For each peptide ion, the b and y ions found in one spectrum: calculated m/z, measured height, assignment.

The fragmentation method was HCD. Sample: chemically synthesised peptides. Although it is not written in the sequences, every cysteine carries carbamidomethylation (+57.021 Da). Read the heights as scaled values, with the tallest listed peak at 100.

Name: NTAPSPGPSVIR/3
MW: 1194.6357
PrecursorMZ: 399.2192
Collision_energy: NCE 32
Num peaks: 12
175.119 55 y1
216.098 20 b2
286.182 67 y5²⁺
288.203 31 y2
314.692 5 y6²⁺
363.219 7 y7²⁺
387.271 34 y3
474.303 100 y4
571.356 72 y5
628.378 80 y6
725.430 11 y7
812.462 4 y8

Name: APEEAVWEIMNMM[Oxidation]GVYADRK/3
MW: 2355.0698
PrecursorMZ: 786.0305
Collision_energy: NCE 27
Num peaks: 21
147.113 27 y1
169.097 34 b2
298.140 23 b3
303.214 24 y2
427.182 32 b4
489.278 18 y4
498.219 23 b5
597.288 46 b6
600.779 22 y10²⁺
652.341 100 y5
722.841 52 y12²⁺
808.431 49 y7
880.402 79 y14²⁺
912.410 22 b8
929.936 28 y15²⁺
955.467 35 y8
965.455 27 y16²⁺
1025.494 26 b9
1029.976 41 y17²⁺
1086.507 21 y9
1094.497 45 y18²⁺

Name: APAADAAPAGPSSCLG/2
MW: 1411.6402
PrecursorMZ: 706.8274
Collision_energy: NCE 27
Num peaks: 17
169.097 14 b2
189.123 17 y2
240.134 13 b3
311.171 11 b4
349.154 8 y3
426.198 19 b5
497.235 34 b6
568.273 84 b7
620.271 19 y6
677.292 18 y7
736.362 26 b9
793.384 51 b10
845.382 100 y9
916.419 13 y10
977.469 16 b12
1064.501 9 b13
1224.531 31 b14